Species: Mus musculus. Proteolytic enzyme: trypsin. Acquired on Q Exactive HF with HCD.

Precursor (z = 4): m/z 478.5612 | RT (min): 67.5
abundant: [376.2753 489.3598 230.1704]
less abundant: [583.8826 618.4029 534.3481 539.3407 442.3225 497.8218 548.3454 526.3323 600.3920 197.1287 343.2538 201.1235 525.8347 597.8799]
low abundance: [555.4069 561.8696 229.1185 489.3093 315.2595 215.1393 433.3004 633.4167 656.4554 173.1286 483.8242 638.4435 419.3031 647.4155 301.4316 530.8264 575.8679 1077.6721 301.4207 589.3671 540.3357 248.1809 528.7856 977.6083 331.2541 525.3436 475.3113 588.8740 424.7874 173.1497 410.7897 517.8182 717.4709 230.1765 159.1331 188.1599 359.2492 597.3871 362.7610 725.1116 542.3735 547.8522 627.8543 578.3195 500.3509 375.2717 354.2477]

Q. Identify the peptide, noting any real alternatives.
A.
1) (tmt)-RRPILETVVEIK(tmt) (prob. 0.99)

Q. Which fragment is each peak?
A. y1+ (376.2753), y2+ (489.3598), tag ion (230.1704), y3+ (618.4029), b7-H2O++ (539.3407), b6++ (497.8218), b7++ (548.3454), y3-H2O+ (600.3920), internal-TV (201.1235), b8++ (597.8799), internal-VE (229.1185), b6-NH3++ (489.3093), b5++ (433.3004), internal-TV-CO (173.1286), b9++ (647.4155), b7-H2O+ (1077.6721), b8-NH3++ (589.3671), b6-NH3+ (977.6083), b2-NH3+ (525.3436), b8-H2O++ (588.8740), b5-NH3++ (424.7874), y4+ (717.4709), y1-NH3+ (359.2492), b2+ (542.3735)

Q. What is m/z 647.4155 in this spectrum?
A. At m/z 647.4155: b9++, corresponding to the first 9 residues (RRPILETVV), charge 2+.

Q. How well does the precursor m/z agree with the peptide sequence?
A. Error +3.9 ppm vs. calculated m/z 478.5593.

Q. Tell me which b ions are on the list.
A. b2, b5, b6, b7, b8 and b9.

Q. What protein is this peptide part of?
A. Disks large homolog 2 (Dlg2, Q91XM9), residues 184 to 195.